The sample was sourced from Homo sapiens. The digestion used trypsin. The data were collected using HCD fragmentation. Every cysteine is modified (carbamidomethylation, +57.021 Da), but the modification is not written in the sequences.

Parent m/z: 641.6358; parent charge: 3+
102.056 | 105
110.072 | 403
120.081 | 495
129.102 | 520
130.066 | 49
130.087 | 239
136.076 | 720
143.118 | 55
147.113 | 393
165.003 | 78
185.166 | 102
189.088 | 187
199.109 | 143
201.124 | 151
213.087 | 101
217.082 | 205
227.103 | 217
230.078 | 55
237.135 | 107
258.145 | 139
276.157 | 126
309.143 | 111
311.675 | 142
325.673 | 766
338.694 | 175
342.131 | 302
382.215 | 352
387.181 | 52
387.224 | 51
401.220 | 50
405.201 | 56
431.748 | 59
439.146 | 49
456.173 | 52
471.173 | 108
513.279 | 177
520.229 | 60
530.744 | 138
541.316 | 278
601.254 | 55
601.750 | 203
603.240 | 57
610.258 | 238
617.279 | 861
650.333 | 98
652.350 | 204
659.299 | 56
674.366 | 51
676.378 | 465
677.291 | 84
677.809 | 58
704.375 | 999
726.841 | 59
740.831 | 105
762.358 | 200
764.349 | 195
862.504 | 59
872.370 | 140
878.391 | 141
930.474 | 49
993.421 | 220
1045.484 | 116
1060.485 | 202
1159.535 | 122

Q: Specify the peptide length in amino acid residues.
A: Residue count: 16.

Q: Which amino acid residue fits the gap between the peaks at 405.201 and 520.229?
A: The gap equals 115.028 and corresponds to aspartate (D), which has a residue mass of 115.027.

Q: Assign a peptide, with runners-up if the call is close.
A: PRISSYPEDNFPDEEK, probability 0.99

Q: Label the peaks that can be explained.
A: 147.11 y1, 276.16 y2, 405.20 y3, 520.23 y4, 617.28 y5, 309.14 y5++, 764.35 y6, 878.39 y7, 993.42 y8, 610.26 y10++, 541.32 b5, 704.38 b6, 401.22 b7++, 930.47 b8, 1045.48 b9, 1159.54 b10, 129.10 y1-H2O, 130.09 y1-NH3, 258.15 y2-H2O, 130.07 y2-NH3++, 601.25 y10-H2O++, 601.75 y10-NH3++, 237.14 b2-NH3, 676.38 a6, 199.11 int(PE-CO), 201.12 int(IS), 213.09 int(PD), 227.10 int(PE), 230.08 int(DN), 342.13 int(PED), 456.17 int(PEDN), 471.17 int(PDEE), 603.24 int(PEDNF), 102.06 imm(E), 120.08 imm(F), 136.08 imm(Y)